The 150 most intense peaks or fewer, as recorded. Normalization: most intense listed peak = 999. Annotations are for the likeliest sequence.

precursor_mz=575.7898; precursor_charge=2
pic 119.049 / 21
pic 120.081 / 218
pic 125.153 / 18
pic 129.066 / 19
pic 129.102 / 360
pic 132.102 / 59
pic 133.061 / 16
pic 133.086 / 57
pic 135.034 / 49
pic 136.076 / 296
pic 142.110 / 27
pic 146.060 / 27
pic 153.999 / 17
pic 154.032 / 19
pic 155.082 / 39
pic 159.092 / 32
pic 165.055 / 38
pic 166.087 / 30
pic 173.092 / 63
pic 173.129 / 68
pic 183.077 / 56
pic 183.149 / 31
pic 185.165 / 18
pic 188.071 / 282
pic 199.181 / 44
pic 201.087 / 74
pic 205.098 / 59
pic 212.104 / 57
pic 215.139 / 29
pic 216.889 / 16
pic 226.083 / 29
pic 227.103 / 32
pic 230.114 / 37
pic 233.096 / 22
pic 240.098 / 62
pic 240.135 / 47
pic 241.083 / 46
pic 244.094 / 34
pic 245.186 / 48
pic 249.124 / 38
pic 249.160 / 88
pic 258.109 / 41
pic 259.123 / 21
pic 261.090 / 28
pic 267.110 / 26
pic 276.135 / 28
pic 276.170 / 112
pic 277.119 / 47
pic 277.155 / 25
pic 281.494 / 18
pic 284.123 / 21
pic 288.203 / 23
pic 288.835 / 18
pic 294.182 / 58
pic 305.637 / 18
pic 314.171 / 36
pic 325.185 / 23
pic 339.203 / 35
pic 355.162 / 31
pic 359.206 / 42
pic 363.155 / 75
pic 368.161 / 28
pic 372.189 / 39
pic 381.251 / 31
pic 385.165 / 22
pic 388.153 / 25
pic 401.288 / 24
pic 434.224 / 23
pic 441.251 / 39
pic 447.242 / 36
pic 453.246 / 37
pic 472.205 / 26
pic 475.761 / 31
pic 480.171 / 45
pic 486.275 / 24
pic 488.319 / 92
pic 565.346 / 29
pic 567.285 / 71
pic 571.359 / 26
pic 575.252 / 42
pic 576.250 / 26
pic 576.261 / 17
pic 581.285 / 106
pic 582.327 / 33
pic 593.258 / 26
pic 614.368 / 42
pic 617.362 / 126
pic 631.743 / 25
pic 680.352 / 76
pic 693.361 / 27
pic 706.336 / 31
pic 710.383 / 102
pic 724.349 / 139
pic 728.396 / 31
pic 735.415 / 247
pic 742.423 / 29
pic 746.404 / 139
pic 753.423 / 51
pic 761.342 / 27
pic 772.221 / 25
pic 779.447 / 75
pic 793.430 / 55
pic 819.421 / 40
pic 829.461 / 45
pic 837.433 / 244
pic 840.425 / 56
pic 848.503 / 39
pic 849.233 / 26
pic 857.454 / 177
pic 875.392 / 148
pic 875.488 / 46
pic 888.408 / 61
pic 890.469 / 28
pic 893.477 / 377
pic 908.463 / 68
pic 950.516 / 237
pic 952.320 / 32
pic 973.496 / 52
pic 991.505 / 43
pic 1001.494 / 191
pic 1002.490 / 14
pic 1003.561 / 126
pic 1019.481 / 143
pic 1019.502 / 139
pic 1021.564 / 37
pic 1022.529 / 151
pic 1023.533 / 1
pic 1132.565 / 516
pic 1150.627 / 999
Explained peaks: 132.102: y1 +L, 288.203: y2 +R, 401.288: y3 +L, 488.319: y4 +S, 617.362: y5 +E, 746.404: y6 +E, 893.477: y7 +F, 447.242: y7²⁺, 1022.529: y8 +E, 258.109: b2 +QE, 1019.481: b8, 728.396: y6-H2O, 240.098: b2-H2O, 241.083: b2-NH3, 388.153: b3-NH3, 230.114: a2, 567.285: precursor-NH3²⁺, 120.081: immonium F, 1023.533: y8 13C
Best match: QEFEESLRL [very high, 99%]
Mods: none | Molecular formula: C50H79N13O18 | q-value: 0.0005 | Organism: Homo sapiens | Neutral mass: 1149.565 Da | Order taken from the database: none
Probable co-eluting peptide: KENPLQFKF (2+, m/z 575.82): 166.087: y1, 294.182: y2, 372.189: b3, 441.251: y3, 582.327: b5, 710.383: b6, 779.447: y6, 857.454: b7

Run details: The sample originates from Homo sapiens. Proteolytic digestion was not part of the sample preparation. Run on Orbitrap Ascend.